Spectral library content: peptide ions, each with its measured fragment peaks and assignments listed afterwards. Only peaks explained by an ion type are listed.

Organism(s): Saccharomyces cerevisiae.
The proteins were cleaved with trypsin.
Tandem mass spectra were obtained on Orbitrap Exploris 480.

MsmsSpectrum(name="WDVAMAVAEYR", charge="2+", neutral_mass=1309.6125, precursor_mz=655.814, masses=[102.055, 104.053, 136.075, 143.117, 158.093, 159.092, 171.113, 175.089, 175.119, 203.085, 242.149, 274.120, 286.141, 302.114, 321.156, 338.183, 401.182, 454.207, 467.226, 472.214, 521.237, 538.262, 637.331, 647.302, 708.369, 839.408, 910.446, 1009.514, 1124.540], heights=[34, 48, 82, 67, 62, 753, 81, 31, 225, 67, 63, 125, 80, 944, 82, 369, 243, 33, 63, 73, 40, 292, 310, 103, 641, 763, 999, 528, 332], ann=["immonium E", "immonium M", "immonium Y", "internal-VA-CO", "y1-NH3", "immonium W", "internal-VA", "internal-AM-CO", "y1", "internal-AM", "internal-AVA", "a2", "internal-DVA", "b2", "y2-NH3", "y2", "b3", "b4-H2O", "y3", "b4", "y4-NH3", "y4", "y5", "precursor-NH3++", "y6", "y7", "y8", "y9", "y10"])
Estimated confidence: high

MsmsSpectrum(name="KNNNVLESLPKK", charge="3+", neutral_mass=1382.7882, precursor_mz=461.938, masses=[102.055, 129.102, 147.113, 275.209, 372.261, 454.205, 471.232, 553.275, 570.300, 572.379, 701.421, 814.504], heights=[233, 612, 201, 144, 999, 512, 656, 345, 653, 363, 647, 322], ann=["immonium E", "y1-H2O", "y1", "y2", "y3", "b4-NH3", "b4", "b5-NH3", "b5", "y5", "y6", "y7"])
Estimated confidence: high

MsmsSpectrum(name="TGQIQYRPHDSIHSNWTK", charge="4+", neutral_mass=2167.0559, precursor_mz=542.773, masses=[101.071, 110.071, 129.102, 130.086, 131.081, 141.066, 147.113, 159.077, 159.093, 186.087, 214.155, 230.150, 242.150, 248.161, 269.125, 287.135, 299.172, 377.686, 386.690, 434.246, 448.230, 486.749, 511.252, 547.604, 548.278, 578.948, 590.289, 627.985, 635.315, 661.320, 689.679, 754.363, 772.373, 811.889, 812.381, 820.898, 867.912, 875.930, 876.419, 884.931, 932.961, 941.470, 972.485, 1087.524], heights=[999, 853, 606, 453, 726, 182, 509, 794, 356, 761, 201, 111, 146, 348, 122, 483, 110, 120, 418, 145, 87, 166, 100, 175, 218, 89, 360, 431, 630, 113, 246, 115, 580, 109, 145, 459, 147, 119, 265, 549, 107, 300, 170, 117], ann=["immonium Q", "immonium H", "y1-H2O", "y1-NH3", "a2", "b2-H2O", "y1", "b2", "immonium W", "internal-GQ", "internal-QI-CO", "y2-H2O", "internal-QI", "y2", "b3-H2O", "b3", "internal-GQI", "y6-H2O++", "y6++", "y3", "internal-QYR", "y8++", "b5-NH3", "y13+++", "y4", "b15+++", "y14+++", "y15+++", "y5", "y11++", "y17+++", "y6-H2O", "y6", "y13-H2O++", "y13-NH3++", "y13++", "b15++", "y14-H2O++", "y14-NH3++", "y14++", "y15-NH3++", "y15++", "y8", "y9"])
Estimated confidence: high

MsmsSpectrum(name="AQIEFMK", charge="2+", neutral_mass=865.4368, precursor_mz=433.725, masses=[101.071, 102.055, 104.053, 120.081, 129.102, 130.087, 147.113, 172.108, 183.077, 200.103, 260.144, 278.153, 325.172, 389.198, 425.221, 536.251, 554.265, 667.349, 778.380, 795.407], heights=[111, 69, 154, 296, 315, 192, 481, 60, 509, 677, 57, 478, 119, 447, 603, 168, 462, 999, 558, 57], ann=["immonium Q", "immonium E", "immonium M", "immonium F", "y1-H2O", "y1-NH3", "y1", "a2", "b2-NH3", "b2", "y2-H2O", "y2", "y5-H2O++", "y6-H2O++", "y3", "y4-H2O", "y4", "y5", "y6-NH3", "y6"])
Estimated confidence: high